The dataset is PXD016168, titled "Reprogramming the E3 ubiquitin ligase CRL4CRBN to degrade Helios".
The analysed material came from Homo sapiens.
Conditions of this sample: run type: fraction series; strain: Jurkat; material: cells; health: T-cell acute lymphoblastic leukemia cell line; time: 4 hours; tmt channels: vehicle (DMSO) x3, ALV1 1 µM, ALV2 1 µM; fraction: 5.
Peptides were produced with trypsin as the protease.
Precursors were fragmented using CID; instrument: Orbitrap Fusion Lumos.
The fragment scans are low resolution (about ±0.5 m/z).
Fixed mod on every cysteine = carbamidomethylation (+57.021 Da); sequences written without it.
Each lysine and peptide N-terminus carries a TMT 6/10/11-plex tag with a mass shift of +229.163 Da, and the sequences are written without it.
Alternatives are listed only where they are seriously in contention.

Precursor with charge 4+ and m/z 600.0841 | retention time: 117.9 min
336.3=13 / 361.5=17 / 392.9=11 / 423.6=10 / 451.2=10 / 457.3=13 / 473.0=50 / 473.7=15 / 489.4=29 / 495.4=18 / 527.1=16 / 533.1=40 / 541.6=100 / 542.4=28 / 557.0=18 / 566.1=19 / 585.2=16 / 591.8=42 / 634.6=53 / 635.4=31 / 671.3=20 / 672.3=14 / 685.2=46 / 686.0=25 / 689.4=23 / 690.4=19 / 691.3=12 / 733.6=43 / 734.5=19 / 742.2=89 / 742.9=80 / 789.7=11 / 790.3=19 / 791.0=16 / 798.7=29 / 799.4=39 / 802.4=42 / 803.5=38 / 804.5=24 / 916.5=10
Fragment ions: 541.6 y(7)++; 742.2 y(10)++; 634.6 y(8)++ or y(3); 473.0 y(6)++; 685.2 y(9)++; 802.4 b(5); 533.1 y(11)+++; 489.4 b(2); 798.7 y(11)++; 689.4 b(4); 671.3 b(4)-H2O; 566.1 b(8)++; 457.3 y(9)+++; 423.6 y(8)+++
Hits:
1. VCLSILNTWHGRPEEK: near certain
PTMs: only the fixed ones; Formula: C101[13C]8H175N27[15N]2O29S; Calculated monoisotopic mass: 2396.3040 Da; Precursor error: +1.4 ppm; Protein: Dual E2 ubiquitin-conjugating enzyme/E3 ubiquitin-protein ligase BIRC6 (BIRC6, Q9NR09); Order taken from the database: V1-C2, L3-S4, G11-K16